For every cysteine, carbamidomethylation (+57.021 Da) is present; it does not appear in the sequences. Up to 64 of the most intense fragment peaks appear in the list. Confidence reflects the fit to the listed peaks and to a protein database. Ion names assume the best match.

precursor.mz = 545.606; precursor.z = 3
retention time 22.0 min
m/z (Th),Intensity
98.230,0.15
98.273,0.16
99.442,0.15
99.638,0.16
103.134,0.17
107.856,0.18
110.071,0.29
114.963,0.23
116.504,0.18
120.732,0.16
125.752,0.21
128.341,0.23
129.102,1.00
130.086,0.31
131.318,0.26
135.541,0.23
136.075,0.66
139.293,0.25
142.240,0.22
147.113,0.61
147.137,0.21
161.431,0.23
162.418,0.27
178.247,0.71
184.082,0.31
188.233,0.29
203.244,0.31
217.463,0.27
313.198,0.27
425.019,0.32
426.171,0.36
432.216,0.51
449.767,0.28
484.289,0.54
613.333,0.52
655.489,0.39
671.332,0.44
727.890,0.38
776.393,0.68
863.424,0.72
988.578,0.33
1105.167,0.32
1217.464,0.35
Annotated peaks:
147.113	y1
484.289	y4
613.333	y5
776.393	y6
863.424	y7
432.216	y7++
671.332	b7
129.102	y1-H2O
130.086	y1-NH3
110.071	H immonium
136.075	Y immonium
Sequence: GALKEDGTSYEHSIK
Estimated probability: 0.90
Modified residues: none
Chemical formula: C70H111N19O26
Theoretical neutral mass: 1633.7948 Da
Matched intensity: 42%
Precursor neutral mass: 1633.796 Da
Order taken from the database: G1-G7, H12-I14

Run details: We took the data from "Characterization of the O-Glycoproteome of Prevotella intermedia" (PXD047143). Organism: Prevotella intermedia ATCC 25611 = DSM 20706. Recorded for this sample: strain: ATCC 25611. Cleavage enzyme: trypsin. The spectra were recorded on Orbitrap Fusion Lumos.